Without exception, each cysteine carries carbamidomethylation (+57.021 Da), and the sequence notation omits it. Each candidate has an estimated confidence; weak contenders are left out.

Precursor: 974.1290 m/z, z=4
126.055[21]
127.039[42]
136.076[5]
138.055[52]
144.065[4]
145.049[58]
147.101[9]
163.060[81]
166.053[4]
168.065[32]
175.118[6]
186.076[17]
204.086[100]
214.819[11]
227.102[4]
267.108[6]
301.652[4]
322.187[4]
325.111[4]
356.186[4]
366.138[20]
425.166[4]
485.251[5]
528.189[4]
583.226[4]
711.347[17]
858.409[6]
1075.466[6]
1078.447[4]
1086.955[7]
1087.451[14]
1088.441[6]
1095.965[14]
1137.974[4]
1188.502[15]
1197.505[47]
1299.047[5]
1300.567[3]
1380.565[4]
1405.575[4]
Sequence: EHCGVQN(+1702.58)GSFGCFPEYFR
Estimated confidence: 90%
Modifications: an N-glycan of composition HexNAc2Hex8 on N7; Monoisotopic mass: 3892.4861 Da; Error: +0.2 ppm; Bond coverage: 8 of 17; Measured neutral mass: 3892.487 Da; Stretches of unproven order: E1-H2, C3-V5, Q6-F10, G11-C12, P14-E15
Peak identities: immonium Y = 136.076, HexNAc fragment oxonium = 138.055, HexNAc fragment oxonium = 144.065, HexNAc-2H2O oxonium = 168.065, y1 = 175.118, HexNAc-H2O oxonium = 186.076, HexNAc oxonium = 204.086, int. PE = 227.102, b2 = 267.108, y2 = 322.187, HexHexNAc oxonium = 366.138, y3 = 485.251, Hex2HexNAc oxonium = 528.189, b5 = 583.226, y5 = 711.347, y6 = 858.409, y8 = 1075.466, Y0^2+ = 1095.965, Y1^2+ = 1197.505, Y2^2+ = 1299.047

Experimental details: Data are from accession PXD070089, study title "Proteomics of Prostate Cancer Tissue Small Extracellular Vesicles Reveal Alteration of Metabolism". The biological material was derived from Mus musculus. Experimental condition: material: prostate tissue small extracellular vesicles; extract: ultracentrifugation with iodixanol density cushion. Digestion enzyme: trypsin. The instrument in this experiment was Q Exactive HF; ions were fragmented by HCD.